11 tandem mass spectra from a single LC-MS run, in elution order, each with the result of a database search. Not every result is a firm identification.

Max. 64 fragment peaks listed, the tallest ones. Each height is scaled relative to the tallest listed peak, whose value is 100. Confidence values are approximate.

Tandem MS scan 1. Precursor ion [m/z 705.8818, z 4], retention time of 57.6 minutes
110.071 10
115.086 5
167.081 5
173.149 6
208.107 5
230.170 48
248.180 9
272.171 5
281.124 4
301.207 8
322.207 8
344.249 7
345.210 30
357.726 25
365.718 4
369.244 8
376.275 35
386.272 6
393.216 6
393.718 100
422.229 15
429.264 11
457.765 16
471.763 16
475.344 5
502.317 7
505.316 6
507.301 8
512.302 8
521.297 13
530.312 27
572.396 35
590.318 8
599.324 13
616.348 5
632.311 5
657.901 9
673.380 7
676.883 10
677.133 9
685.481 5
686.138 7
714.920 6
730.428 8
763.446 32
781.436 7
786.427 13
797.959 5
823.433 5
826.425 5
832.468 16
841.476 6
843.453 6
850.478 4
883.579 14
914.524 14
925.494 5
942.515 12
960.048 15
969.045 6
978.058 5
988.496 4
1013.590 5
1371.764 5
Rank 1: [TMT6plex]-RPT[Phospho]SN[Deamidated]GVVSSPNSTSRPTLPVK[TMT6plex] (favoured, 80%); else [TMT6plex]-RPTSNGVVSS[Phospho]PNSTSRPTLPVK[TMT6plex] at M+1 (outside chance, 5%)
Protein: SUZ RNA-binding domain-containing (SZRD1, Q7Z422)
Protein's organism: Homo sapiens
Neutral mass: 2819.498 Da
Marked peaks (best match):
ion	m/z
y1	376.275
y2	475.344
y3	572.396
y4	685.481
y6	883.579
y10^2+	657.901
y11^2+	714.920
y12^2+	763.446
y14^2+	850.478
y17^2+	978.058
b1	386.272
y13-H2O^2+	797.959
y14-H2O^2+	841.476
y17-H2O^2+	969.045
b10-H3PO4^2+	599.324
tag ion	230.170

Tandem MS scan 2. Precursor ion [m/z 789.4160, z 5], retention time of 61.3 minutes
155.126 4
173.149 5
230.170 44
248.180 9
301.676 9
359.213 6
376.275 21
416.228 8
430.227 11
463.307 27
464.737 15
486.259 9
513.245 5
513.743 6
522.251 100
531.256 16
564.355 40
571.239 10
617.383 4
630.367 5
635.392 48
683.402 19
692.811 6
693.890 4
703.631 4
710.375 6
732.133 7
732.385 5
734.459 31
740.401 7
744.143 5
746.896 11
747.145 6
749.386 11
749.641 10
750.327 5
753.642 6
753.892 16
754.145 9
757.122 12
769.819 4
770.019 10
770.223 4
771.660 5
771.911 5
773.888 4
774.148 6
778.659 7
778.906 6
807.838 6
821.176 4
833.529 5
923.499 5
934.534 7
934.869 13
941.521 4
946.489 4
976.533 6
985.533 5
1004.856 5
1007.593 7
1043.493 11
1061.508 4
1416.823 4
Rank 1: [TMT6plex]-ESRQES[Phospho]DPEDDDVK[TMT6plex]K[TMT6plex]PALQSSVVATSK[TMT6plex] at M+1 (secure, 98%)
Modified residues: a TMT 6/10/11-plex tag on the N-terminus, phosphorylation on S6, a TMT 6/10/11-plex tag on K14, a TMT 6/10/11-plex tag on K15 and a TMT 6/10/11-plex tag on K27
Calculated mass: 3941.0442 Da
Share of listed intensity explained: 60%
Protein: Pinin (PNN, Q9H307)
Protein's organism: Homo sapiens
Neutral mass: 3942.044 Da (M+1 peak)
Marked peaks:
ion	m/z
y1	376.275
y2	463.307
y3	564.355
y4	635.392
y5	734.459
y6	833.529
y8	1007.593
y12	1416.823
y15^3+	744.143
y20^3+	934.534
b1	359.213
b3^2+	301.676
b5^2+	430.227
b7^2+	571.239
y4-H2O	617.383
b6-H3PO4^2+	464.737
b7-H3PO4	1043.493
b7-H3PO4^2+	522.251
b10-H3PO4^2+	692.811
b11-H3PO4^2+	750.327
b12-H3PO4^2+	807.838
tag ion	230.170
y20^3+ isotope	934.869

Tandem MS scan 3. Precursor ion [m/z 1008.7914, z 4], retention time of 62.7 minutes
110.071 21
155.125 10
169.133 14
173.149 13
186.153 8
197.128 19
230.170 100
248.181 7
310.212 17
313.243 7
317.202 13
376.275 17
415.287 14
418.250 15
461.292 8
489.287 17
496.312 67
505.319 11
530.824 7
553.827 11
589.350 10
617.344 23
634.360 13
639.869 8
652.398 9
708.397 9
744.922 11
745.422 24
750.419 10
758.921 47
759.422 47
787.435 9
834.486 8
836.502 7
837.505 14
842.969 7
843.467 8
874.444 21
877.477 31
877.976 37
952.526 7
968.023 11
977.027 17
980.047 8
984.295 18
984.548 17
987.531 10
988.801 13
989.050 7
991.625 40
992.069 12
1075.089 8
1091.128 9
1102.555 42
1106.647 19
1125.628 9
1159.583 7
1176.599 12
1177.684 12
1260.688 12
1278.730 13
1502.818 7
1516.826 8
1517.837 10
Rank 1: [TMT6plex]-STAQQELDGK[TMT6plex]PASPTPVIVAS[Phospho]HTAN[Deamidated]K[TMT6plex]EEK[TMT6plex] at M+1 (probable, 90%)
Modified residues: a TMT 6/10/11-plex tag on the N-terminus, a TMT 6/10/11-plex tag on K10, phosphorylation on S21, deamidation on N25, a TMT 6/10/11-plex tag on K26 and a TMT 6/10/11-plex tag on K29
Calculated mass: 4030.1435 Da
Share of listed intensity explained: 73%
Protein: Coatomer subunit beta' (COPB2, P35606)
Protein's organism: Homo sapiens
Neutral mass: 4031.136 Da (M+1 peak)
Marked peaks:
ion	m/z
y1	376.275
y2	505.319
y3	634.360
y4	991.625
y4^2+	496.312
y5	1106.647
y5^2+	553.827
y6	1177.684
y6^2+	589.350
y7	1278.730
y7^2+	639.869
y8^2+	708.397
b1	317.202
b2	418.250
b3	489.287
b4	617.344
b6	874.444
b7	987.531
b8	1102.555
b9	1159.583
b10	1516.826
b10^2+	758.921
b12^2+	842.969
b13-H2O^2+	877.477
b13-NH3^2+	877.976
b15-NH3^2+	977.027
b17-NH3^2+	1075.089
a3	461.292
int(PV-CO)	169.133
int(PV)	197.128
int(PVI)	310.212
int(GK[TMT6plex])	415.287
imm. H	110.071
tag ion	230.170
b10^2+ isotope	759.422
b12^2+ isotope	843.467
b10 isotope	1517.837

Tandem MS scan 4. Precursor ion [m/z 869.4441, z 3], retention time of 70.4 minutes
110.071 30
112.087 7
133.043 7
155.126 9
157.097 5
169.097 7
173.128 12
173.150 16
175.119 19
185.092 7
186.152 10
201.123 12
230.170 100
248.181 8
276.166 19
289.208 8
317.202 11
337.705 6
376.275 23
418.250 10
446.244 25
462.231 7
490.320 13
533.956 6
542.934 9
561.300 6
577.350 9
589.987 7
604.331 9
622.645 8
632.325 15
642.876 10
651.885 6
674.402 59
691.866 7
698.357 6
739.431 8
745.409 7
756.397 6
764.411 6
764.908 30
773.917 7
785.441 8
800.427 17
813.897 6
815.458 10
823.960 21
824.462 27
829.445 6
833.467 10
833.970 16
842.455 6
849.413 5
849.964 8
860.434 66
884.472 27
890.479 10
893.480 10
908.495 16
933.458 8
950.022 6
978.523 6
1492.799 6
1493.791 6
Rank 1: [TMT6plex]-SEWLDPSQK[TMT6plex]S[Phospho]PLHVGETR at M+2 (favoured, 70%); else [TMT6plex]-SEWLDPS[Phospho]QK[TMT6plex]SPLHVGETR at M+2 (outside chance, 20%); else [TMT6plex]-SEWLDPS[Phospho]Q[Deamidated]K[TMT6plex]SPLHVGETR at M+1 (outside chance, 10%)
Protein: Transcription intermediary factor 1-alpha (TRIM24, O15164)
Protein's organism: Homo sapiens
Neutral mass: 2605.310 Da (M+2 peak)
Marked peaks (best match):
ion	m/z
y1	175.119
y2	276.166
y4	462.231
y5	561.300
y6	698.357
y8	908.495
b1	317.202
b2	446.244
b3	632.325
b4	745.409
b5	860.434
y8-H2O	890.479
y13-H3PO4^2+	823.960
a1	289.208
a2	418.250
a3	604.331
imm. H	110.071
imm. R-NH3	112.087
tag ion	230.170
y13-H3PO4^2+ isotope	824.462

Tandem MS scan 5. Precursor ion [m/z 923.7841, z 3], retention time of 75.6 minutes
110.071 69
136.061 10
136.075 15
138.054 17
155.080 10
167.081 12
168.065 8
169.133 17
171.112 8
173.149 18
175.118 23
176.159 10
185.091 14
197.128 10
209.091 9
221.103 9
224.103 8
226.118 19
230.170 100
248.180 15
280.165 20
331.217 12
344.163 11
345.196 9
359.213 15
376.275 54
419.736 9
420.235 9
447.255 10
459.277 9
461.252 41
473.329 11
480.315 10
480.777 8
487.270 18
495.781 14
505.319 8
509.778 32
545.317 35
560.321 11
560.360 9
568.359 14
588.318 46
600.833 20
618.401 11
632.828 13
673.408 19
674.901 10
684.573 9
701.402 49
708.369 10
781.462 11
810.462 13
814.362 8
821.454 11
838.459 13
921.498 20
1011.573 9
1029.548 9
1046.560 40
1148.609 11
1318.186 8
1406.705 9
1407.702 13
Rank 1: [TMT6plex]-EQTLHT[Phospho]PVM[Oxidation]MQTPQLTSTIMR at M+1 (probable, 95%)
Modified residues: a TMT 6/10/11-plex tag on the N-terminus, phosphorylation on T6 and oxidation on M9
Calculated mass: 2767.3311 Da
Share of listed intensity explained: 58%
Protein: Cohesin subunit SA-2 (STAG2, Q8N3U4)
Protein's organism: Homo sapiens
Neutral mass: 2768.330 Da (M+1 peak)
Marked peaks:
ion	m/z
y1	175.118
y6	708.369
y7	821.454
y9	1046.560
y12	1406.705
b1	359.213
b2	487.270
b3	588.318
b4	701.402
b5	838.459
b5^2+	419.736
b6-H3PO4	921.498
b6-H3PO4^2+	461.252
b7-H3PO4^2+	509.778
b9-H3PO4^2+	632.828
a1	331.217
a2	459.277
a3	560.321
a4	673.408
a5	810.462
int(PV-CO)	169.133
int(PV)	197.128
int(PQ)	226.118
int(PVM[Oxidation])	344.163
imm. H	110.071
tag ion	230.170
b5^2+ isotope	420.235
y12 isotope	1407.702

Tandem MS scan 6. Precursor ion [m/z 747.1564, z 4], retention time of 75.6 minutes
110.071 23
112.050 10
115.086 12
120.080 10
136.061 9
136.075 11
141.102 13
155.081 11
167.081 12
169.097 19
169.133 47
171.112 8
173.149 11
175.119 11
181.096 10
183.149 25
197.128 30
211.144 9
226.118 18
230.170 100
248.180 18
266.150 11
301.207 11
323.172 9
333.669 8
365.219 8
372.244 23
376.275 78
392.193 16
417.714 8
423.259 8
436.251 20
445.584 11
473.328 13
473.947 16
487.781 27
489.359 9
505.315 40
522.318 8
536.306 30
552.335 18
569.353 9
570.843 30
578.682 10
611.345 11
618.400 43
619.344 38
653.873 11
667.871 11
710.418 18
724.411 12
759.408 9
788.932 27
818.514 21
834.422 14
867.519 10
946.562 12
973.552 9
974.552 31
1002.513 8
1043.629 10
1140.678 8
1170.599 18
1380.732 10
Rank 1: [TMT6plex]-AAPT[Phospho]PTPAPVPVPVPLPAPAPAPHGEAR at M+1 (uncertain, 60%); else [TMT6plex]-AAPTPT[Phospho]PAPVPVPVPLPAPAPAPHGEAR at M+1 (outside chance, 25%)
The doubt is over which residue is modified.
Protein: Msx2-interacting protein (SPEN, Q96T58)
Protein's organism: Homo sapiens
Neutral mass: 2984.596 Da (M+1 peak)
Marked peaks (best match):
ion	m/z
y1	175.119
y6^2+	333.669
y8	834.422
y8^2+	417.714
y10	1002.513
y12	1170.599
y14	1380.732
y16^2+	788.932
b1	301.207
b2	372.244
b4-H3PO4	552.335
imm. H	110.071
tag ion	230.170

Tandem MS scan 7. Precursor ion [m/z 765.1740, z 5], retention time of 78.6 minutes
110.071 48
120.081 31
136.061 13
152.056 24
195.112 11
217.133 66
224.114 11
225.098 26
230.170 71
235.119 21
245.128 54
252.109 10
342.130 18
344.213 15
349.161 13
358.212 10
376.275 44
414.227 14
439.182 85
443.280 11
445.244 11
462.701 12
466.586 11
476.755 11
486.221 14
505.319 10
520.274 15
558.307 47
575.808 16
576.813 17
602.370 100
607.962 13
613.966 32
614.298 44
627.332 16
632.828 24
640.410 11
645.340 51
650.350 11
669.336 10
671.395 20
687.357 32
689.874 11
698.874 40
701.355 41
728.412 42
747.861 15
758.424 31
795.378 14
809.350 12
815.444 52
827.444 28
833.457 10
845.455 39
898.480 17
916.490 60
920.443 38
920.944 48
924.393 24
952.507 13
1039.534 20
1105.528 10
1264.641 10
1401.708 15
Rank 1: [TMT6plex]-NVDSLSAPHNHPPEDPFGSVPFISHSGS[Phospho]PEK[TMT6plex] at M+1 (secure, 99%)
Modified residues: a TMT 6/10/11-plex tag on the N-terminus, phosphorylation on S28 and a TMT 6/10/11-plex tag on K31
Calculated mass: 3819.8300 Da
Share of listed intensity explained: 88%
Protein: BMP-2-inducible protein kinase (BMP2K, Q9NSY1)
Protein's organism: Homo sapiens
Neutral mass: 3820.834 Da (M+1 peak)
Marked peaks:
ion	m/z
y1	376.275
y2	505.319
y3	602.370
y11^2+	747.861
b1	344.213
b2	443.280
b3	558.307
b4	645.340
b5	758.424
b6	845.455
b7	916.490
b9^2+	575.808
b10	1264.641
b10^2+	632.828
b11	1401.708
b11^2+	701.355
b15^2+	920.443
b15^3+	613.966
y4-H3PO4	671.395
y5-H3PO4	728.412
y6-H3PO4	815.444
y7-H3PO4	952.507
y7-H3PO4^2+	476.755
y8-H3PO4	1039.534
y8-H3PO4^2+	520.274
y9-H3PO4^2+	576.813
y10-H3PO4^2+	650.350
y11-H3PO4^2+	698.874
b4-H2O	627.332
b6-H2O	827.444
b7-H2O	898.480
b19-H2O^2+	1105.528
int(PP)	195.112
int(PF-CO)	217.133
int(HN-CO)	224.114
int(SH)	225.098
int(PH)	235.119
int(PF)	245.128
int(HN)	252.109
int(PED)	342.130
int(PHN)	349.161
int(PFI)	358.212
int(PPED)	439.182
int(PFIS)	445.244
int(PHNH)	486.221
int(PFISHS)	669.336
imm. H	110.071
imm. F	120.081
tag ion	230.170
b15^3+ isotope	614.298
b15^2+ isotope	920.944

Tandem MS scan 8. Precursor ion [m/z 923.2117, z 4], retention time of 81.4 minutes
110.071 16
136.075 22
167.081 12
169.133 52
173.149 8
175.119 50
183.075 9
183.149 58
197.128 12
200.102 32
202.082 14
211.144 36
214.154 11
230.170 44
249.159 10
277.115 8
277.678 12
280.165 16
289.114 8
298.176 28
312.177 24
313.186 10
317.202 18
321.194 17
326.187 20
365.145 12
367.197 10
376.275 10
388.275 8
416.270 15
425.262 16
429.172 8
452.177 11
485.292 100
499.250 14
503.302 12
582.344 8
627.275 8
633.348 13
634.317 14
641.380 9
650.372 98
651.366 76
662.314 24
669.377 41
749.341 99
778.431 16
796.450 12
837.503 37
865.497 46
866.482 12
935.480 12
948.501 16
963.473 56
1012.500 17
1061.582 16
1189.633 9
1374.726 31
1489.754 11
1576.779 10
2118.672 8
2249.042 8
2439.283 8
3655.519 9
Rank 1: [TMT6plex]-SVS[Phospho]PSPVPLSSNYIAQISNGQQLM[Oxidation]SQPQLHR at M+1 (uncertain, 45%); else [TMT6plex]-SVSPS[Phospho]PVPLSSNYIAQISN[Deamidated]GQQLM[Oxidation]SQPQLHR (outside chance, 15%); else [TMT6plex]-SVSPS[Phospho]PVPLSSNYIAQISNGQQLM[Oxidation]SQPQLHR at M+1 (outside chance, 15%); else [TMT6plex]-SVSPS[Phospho]PVPLSSN[Deamidated]YIAQISNGQQLM[Oxidation]SQPQLHR (outside chance, 5%)
Protein: Kinesin-like protein KIF23 (KIF23, Q02241)
Protein's organism: Homo sapiens
Neutral mass: 3688.818 Da (M+1 peak)
Marked peaks (best match):
ion	m/z
y1	175.119
y2	312.177
y3	425.262
y5	650.372
y6	778.431
y8	1012.500
b1	317.202
b2	416.270
b7	963.473
y5-NH3	633.348
y8-CH4SO	948.501
y9-CH4SO	1061.582
y12-CH4SO	1374.726
b3-H3PO4	485.292
b4-H3PO4	582.344
b4-H2O	662.314
b5-H3PO4	669.377
b5-H2O	749.341
b7-H3PO4	865.497
a2	388.275
a7	935.480
int(PV-CO)	169.133
int(PL-CO)	183.149
int(PV)	197.128
int(AQ)	200.102
int(SN)	202.082
int(PL)	211.144
int(PLS-H2O)	280.165
int(SSN)	289.114
int(PLS)	298.176
int(IAQ)	313.186
int(SNY)	365.145
int(SSNY)	452.177
int(PLSSN)	499.250
imm. H	110.071
imm. Y	136.075
tag ion	230.170

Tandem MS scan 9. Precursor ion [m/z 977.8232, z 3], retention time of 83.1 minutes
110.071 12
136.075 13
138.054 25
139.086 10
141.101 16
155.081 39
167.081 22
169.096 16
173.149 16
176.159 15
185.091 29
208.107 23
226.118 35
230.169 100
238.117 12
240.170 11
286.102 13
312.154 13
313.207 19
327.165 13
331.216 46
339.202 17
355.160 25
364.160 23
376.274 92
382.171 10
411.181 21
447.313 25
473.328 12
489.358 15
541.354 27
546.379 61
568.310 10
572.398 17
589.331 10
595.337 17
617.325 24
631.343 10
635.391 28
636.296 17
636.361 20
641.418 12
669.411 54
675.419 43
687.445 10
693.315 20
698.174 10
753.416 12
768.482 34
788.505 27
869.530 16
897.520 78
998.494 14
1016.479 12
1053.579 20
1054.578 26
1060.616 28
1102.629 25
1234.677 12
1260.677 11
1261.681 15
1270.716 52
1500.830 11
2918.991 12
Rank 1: [TMT6plex]-T[Phospho]PQGPPEIYSDTQFPSLQSTAK[TMT6plex] at M+1 (probable, 85%)
Modified residues: a TMT 6/10/11-plex tag on the N-terminus, phosphorylation on T1 and a TMT 6/10/11-plex tag on K22
Calculated mass: 2929.4516 Da
Share of listed intensity explained: 23%
Protein: Protein CDV3 homolog (CDV3, Q9UKY7)
Protein's organism: Homo sapiens
Neutral mass: 2930.448 Da (M+1 peak)
Marked peaks:
ion	m/z
y1	376.274
y2	447.313
y4	635.391
y8	1060.616
b1	411.181
b3	636.296
b4	693.315
b4-H3PO4	595.337
imm. Y	136.075
tag ion	230.169

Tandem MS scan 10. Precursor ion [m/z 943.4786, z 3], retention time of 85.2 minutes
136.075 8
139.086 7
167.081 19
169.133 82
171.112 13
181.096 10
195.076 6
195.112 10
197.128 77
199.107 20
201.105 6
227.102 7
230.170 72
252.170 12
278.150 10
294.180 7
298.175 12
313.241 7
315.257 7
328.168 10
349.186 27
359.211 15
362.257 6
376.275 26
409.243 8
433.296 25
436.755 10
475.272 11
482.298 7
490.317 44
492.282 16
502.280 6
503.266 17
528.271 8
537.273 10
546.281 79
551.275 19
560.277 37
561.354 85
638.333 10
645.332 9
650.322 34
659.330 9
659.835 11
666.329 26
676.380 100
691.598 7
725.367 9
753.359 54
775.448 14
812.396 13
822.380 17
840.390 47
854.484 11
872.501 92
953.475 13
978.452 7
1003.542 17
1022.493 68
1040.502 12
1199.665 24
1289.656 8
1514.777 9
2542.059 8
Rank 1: [TMT6plex]-EGSYSSLSPPT[Phospho]LTPVMPVN[Deamidated]AGGK[TMT6plex] (probable, 90%)
Modified residues: a TMT 6/10/11-plex tag on the N-terminus, phosphorylation on T11, deamidation on N19 and a TMT 6/10/11-plex tag on K23
Calculated mass: 2827.4121 Da
Share of listed intensity explained: 72%
Protein: Probable JmjC domain-containing histone demethylation protein 2C (JMJD1C, Q15652)
Protein's organism: Homo sapiens
Neutral mass: 2827.414 Da
Marked peaks:
ion	m/z
y1	376.275
y2	433.296
y3	490.317
y4	561.354
y5	676.380
y6	775.448
y7	872.501
y7^2+	436.755
y8	1003.542
y8^2+	502.280
y10	1199.665
b1	359.211
b3	503.266
b4	666.329
b5	753.359
b6	840.390
b7	953.475
b8	1040.502
b6-H2O	822.380
b8-H2O	1022.493
a3	475.272
a4	638.333
a5	725.367
a6	812.396
int(PV-CO)	169.133
int(TP-CO)	171.112
int(TP-H2O)	181.096
int(PP)	195.112
int(PV)	197.128
int(TP)	199.107
int(LSP)	298.175
int(PVM)	328.168
imm. Y	136.075
tag ion	230.170

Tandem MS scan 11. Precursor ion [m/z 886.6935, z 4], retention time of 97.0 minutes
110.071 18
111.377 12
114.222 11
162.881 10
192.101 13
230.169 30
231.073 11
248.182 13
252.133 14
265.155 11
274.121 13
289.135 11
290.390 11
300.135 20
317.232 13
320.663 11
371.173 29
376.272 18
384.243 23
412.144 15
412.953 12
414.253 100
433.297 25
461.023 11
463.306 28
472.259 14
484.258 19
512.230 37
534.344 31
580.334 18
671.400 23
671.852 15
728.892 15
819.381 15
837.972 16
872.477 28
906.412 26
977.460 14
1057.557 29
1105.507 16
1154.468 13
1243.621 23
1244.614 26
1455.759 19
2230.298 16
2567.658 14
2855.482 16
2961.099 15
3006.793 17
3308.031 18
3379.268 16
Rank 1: [TMT6plex]-T[Phospho]TPPEAAQN[Deamidated]GQSPMAALILVADNAGGSHASK[TMT6plex] (outside chance, 35%); else [TMT6plex]-TT[Phospho]PPEAAQNGQSPMAALILVADNAGGSHASK[TMT6plex] at M+1 (outside chance, 35%); else [TMT6plex]-T[Phospho]TPPEAAQNGQSPMAALILVADNAGGSHASK[TMT6plex] at M+1 (outside chance, 15%)
Protein: Interferon regulatory factor 2-binding protein 2 (IRF2BP2, Q7Z5L9)
Protein's organism: Homo sapiens
Neutral mass: 3542.745 Da
Marked peaks (best match):
ion	m/z
y1	376.272
y2	463.306
y3	534.344
y4	671.400
y7	872.477
y8^2+	472.259
y9	1057.557
y11	1243.621
y12^2+	671.852
y13	1455.759
b2	512.230
b6	906.412
b7	977.460
b8	1105.507
b2-H3PO4	414.253
int(MAA)	274.121
int(PMA)	300.135
int(PMAA)	371.173
int(PMAAL)	484.258
imm. H	110.071
tag ion	230.169
y11 isotope	1244.614

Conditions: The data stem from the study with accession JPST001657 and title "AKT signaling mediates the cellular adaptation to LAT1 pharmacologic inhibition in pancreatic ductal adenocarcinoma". In terms of species, the sample is from Homo sapiens. Proteins were digested with trypsin. Analysis was carried out on Q Exactive.